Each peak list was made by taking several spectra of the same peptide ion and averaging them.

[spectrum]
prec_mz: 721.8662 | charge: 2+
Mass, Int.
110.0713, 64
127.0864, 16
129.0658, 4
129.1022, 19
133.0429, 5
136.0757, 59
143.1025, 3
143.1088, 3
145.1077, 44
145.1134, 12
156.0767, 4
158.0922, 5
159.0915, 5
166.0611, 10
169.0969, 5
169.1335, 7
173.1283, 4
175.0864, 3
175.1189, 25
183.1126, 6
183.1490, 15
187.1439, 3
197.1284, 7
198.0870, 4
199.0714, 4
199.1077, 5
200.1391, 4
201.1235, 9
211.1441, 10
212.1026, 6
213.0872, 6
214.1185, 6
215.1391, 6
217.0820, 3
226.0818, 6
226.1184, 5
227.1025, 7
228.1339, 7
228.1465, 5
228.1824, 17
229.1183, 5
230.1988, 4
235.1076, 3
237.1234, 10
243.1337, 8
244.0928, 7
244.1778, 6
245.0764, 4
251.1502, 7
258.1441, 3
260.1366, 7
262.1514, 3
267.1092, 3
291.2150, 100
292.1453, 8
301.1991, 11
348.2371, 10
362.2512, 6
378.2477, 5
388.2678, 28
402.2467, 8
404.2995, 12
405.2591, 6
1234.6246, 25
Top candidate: [iTRAQ4plex]-M[Oxidation]LLEVC[Carbamidomethyl]QFSR
Confidence: highly likely
Matched intensity: 13%
Bond coverage: 3 of 9
Stretches of unproven order: L2-F8
What each peak is: {"133.04": "imm. C(cam)", "145.11": "whole tag", "158.09": "y1-NH3", "175.12": "y1", "262.15": "y2", "292.15": "b1"}

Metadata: Source organism: Plasmodium falciparum. Which fragmentation method? HCD.